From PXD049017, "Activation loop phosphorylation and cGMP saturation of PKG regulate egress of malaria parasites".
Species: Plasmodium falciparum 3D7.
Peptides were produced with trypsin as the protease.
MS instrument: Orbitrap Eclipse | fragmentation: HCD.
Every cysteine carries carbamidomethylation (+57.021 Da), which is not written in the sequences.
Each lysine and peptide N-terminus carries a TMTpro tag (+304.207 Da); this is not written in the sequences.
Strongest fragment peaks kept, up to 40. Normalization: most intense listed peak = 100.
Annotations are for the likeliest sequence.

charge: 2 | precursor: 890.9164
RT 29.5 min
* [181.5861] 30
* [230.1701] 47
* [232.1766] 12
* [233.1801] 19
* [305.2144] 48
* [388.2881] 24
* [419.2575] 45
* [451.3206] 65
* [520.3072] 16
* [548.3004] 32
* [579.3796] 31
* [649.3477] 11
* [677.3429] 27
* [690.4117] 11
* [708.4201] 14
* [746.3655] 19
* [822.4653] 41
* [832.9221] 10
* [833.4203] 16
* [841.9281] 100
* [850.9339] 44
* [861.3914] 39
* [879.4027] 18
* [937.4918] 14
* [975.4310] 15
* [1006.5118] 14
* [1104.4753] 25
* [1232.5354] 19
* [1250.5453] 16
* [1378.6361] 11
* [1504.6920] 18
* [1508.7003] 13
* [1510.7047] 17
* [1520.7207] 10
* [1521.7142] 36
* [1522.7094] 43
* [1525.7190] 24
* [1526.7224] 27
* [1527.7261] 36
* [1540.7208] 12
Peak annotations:
451.3206	y1
579.3796	y2
708.4201	y3
822.4653	y4
937.4918	y5
419.2575	b1
548.3004	b2
677.3429	b3
690.4117	y3-H2O
1006.5118	y6-H3PO4
746.3655	b4-H3PO4
861.3914	b5-H3PO4
975.4310	b6-H3PO4
1232.5354	b8-H3PO4
520.3072	a2
649.3477	a3
841.9281	precursor-H3PO4 2+
305.2144	whole tag
Best hit: NEES(ph)DNEQK
Est. probability: 0.99
Mods: phosphorylation on S4; Elemental formula: C57[13C]14H116N15[15N]4O31P; Calculated mass: 1779.8173 Da; Matched intensity: 53%; Bond coverage: 8 of 8; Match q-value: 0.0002; Source protein: Rab GTPase activator, putative (PF3D7_1467900, Q8IKF8); Protein positions: 1055-1063; Stretches of unproven order: none